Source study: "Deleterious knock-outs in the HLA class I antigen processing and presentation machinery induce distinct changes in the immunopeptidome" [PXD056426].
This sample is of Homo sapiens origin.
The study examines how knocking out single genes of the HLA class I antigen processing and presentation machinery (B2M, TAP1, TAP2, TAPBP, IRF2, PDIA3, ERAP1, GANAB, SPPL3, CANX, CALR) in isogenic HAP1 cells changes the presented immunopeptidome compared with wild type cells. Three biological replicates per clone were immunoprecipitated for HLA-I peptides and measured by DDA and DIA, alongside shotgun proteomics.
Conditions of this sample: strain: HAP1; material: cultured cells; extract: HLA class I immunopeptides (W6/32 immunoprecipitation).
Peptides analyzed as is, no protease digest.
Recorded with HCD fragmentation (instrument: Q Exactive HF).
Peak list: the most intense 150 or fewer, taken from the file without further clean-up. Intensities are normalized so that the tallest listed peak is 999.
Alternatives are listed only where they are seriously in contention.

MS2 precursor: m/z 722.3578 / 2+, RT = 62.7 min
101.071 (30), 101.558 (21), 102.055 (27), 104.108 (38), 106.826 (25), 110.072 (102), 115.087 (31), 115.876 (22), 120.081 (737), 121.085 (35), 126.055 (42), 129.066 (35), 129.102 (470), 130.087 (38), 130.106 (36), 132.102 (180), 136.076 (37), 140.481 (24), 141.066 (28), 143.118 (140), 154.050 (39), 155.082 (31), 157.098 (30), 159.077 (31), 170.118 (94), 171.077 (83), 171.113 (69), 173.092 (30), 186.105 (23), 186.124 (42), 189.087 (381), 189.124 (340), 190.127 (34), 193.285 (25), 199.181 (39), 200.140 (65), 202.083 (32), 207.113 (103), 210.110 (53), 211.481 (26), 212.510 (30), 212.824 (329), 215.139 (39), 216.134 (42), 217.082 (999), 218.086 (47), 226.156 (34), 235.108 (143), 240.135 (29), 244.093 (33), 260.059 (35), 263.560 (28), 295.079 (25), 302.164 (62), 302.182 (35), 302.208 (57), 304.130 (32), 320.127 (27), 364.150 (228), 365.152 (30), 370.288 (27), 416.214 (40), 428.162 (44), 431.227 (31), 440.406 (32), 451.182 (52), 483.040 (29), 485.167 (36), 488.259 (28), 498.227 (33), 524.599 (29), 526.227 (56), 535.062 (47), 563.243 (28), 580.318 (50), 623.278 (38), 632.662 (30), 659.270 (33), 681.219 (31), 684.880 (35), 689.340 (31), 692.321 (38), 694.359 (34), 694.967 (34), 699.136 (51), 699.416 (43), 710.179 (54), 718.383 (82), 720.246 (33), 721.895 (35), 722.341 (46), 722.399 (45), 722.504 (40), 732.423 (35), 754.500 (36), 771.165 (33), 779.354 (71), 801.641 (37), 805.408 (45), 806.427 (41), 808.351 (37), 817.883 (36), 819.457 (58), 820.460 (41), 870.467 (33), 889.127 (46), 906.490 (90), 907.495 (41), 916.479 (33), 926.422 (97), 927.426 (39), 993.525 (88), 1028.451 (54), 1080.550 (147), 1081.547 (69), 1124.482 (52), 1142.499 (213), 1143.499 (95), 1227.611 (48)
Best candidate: SEFSSSSKTSNIGL, 0.99
Modifications: none; Monoisotopic mass: 1442.6889 Da; Bond coverage: 10 of 13; From protein: Exportin-4 (XPO4, Q9C0E2); Location: 165-178; Species: Homo sapiens; Precursor neutral mass: 1442.701 Da
Annotated peaks: 102.055 immonium E, 120.081 immonium F, 121.085 immonium F iso1, 132.102 y1, 171.113 y2-H2O, 189.087 a2, 189.124 y2, 190.127 y2 iso1, 202.083 internal SN, 207.113 internal FS-CO, 216.134 internal SK, 217.082 b2, 218.086 b2 iso1, 235.108 internal FS, 302.208 y3, 364.150 b3, 365.152 b3 iso1, 416.214 internal TSNI, 431.227 internal KTSN, 451.182 b4, 488.259 y10-H2O++, 563.243 b11-NH3++, 732.423 y7, 819.457 y8, 820.460 y8 iso1, 906.490 y9, 907.495 y9 iso1, 993.525 y10, 1028.451 b10, 1080.550 y11, 1081.547 y11 iso1, 1124.482 b11-H2O, 1142.499 b11, 1143.499 b11 iso1, 1227.611 y12